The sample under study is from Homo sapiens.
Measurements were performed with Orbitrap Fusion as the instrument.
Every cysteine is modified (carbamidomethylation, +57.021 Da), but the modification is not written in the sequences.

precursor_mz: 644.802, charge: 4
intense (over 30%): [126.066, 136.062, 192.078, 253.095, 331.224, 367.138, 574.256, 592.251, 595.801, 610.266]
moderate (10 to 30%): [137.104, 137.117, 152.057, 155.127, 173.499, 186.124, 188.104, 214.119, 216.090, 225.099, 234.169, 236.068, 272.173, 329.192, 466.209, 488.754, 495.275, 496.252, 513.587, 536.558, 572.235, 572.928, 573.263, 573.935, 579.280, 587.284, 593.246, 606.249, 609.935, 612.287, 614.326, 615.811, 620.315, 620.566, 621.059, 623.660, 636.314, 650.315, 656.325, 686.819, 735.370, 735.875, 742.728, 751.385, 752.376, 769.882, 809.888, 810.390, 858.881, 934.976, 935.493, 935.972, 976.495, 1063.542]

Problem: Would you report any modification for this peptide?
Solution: Reportable modification: yes; a heavy SILAC label on K9, phosphorylation on S10 and a heavy SILAC label on K23.

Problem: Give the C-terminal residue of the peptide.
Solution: K, that is, lysine.

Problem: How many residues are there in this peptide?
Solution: The peptide is 23 residues long.

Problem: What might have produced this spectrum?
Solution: DHNVGSPPK[Label:13C(6)15N(2)]S[Phospho]PTHASPQHTQTEK[Label:13C(6)15N(2)]
Est. probability: 95%

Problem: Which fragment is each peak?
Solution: 253.095 = b2, 367.138 = b3, 610.266 = b6, 331.224 = internal PPK[Label:13C(6)15N(2)], 592.251 = b6-H2O, 976.495 = y8, 137.117 = y1-H2O, 466.209 = b4, 488.754 = y8 2+, 225.099 = a2, 751.385 = y6, 186.124 = internal NV-CO, 620.315 = precursor-H3PO4 4+, 656.325 = y17 3+, 769.882 = y14-H3PO4 2+, 155.127 = y1, 636.314 = y11 2+, 1063.542 = y9, 614.326 = y5, 593.246 = b6-NH3, 496.252 = y4-NH3, 620.566 = precursor-H3PO4 4+ isotope, 735.875 = y13 2+ isotope, 214.119 = internal NV, 752.376 = y6 isotope, 935.493 = y17-H3PO4 2+ isotope, 735.370 = y13 2+, 495.275 = y4-H2O, 234.169 = internal PK[Label:13C(6)15N(2)], 934.976 = y17-H3PO4 2+

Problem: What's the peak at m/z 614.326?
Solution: The signal at m/z 614.326 corresponds to y5, namely the last 5 residues (TQTEK), charge 1+.

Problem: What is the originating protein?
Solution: Bridge-like lipid transfer protein family member 3B (BLTP3B, A0JNW5), residues 409 to 431.